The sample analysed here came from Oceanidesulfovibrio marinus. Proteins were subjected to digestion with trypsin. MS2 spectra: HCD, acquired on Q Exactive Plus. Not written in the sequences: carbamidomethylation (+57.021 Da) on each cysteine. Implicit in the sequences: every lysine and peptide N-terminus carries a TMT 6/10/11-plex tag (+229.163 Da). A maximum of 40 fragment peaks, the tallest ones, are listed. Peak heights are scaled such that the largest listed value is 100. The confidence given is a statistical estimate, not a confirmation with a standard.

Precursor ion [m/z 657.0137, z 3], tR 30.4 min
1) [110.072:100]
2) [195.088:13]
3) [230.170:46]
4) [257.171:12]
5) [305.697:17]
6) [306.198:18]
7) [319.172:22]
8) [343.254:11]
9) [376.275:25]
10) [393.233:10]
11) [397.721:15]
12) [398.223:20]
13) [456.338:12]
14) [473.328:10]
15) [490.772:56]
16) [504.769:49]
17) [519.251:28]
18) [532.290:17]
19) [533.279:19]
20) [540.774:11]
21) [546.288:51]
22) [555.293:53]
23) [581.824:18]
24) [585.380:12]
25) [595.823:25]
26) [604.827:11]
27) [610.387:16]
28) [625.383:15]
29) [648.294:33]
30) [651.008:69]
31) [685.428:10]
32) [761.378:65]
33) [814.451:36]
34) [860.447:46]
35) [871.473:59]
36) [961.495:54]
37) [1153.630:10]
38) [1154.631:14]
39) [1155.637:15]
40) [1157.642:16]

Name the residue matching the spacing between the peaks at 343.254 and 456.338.
The residue mass of leucine or isoleucine (L/I) is 113.084, which matches the gap of 113.084.

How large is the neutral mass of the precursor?
Evaluating 3 × (m/z − 1.00728) gives 1968.019 Da.

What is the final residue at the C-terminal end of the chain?
Arginine, R.

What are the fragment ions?
110.072: imm. H, 195.088: internal GH, 230.170: tag ion, 319.172: y3, 343.254: b1, 456.338: b2, 504.769: b7²⁺, 519.251: y5, 540.774: y10-H2O²⁺, 546.288: b8-H2O²⁺, 555.293: b8²⁺, 585.380: b3, 595.823: b9-H2O²⁺, 604.827: b9²⁺, 648.294: y6, 651.008: prec-H2O³⁺, 761.378: y7, 814.451: b5, 860.447: y8, 871.473: b6, 961.495: y9

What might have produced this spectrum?
LLENDGHTVLEAESGR, high, 99%

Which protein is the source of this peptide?
histidine kinase (E8L03_20030, A0ABX6NLE9), residues 813 to 828 (other genes whose proteins hold it: 1).

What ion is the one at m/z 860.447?
That peak, m/z 860.447, is y8: the last 8 residues (VLEAESGR), charge 1+.

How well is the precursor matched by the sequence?
Calculated m/z: 657.0111; error: +3.9 ppm.

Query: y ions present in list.
y3, y5, y6, y7, y8 and y9.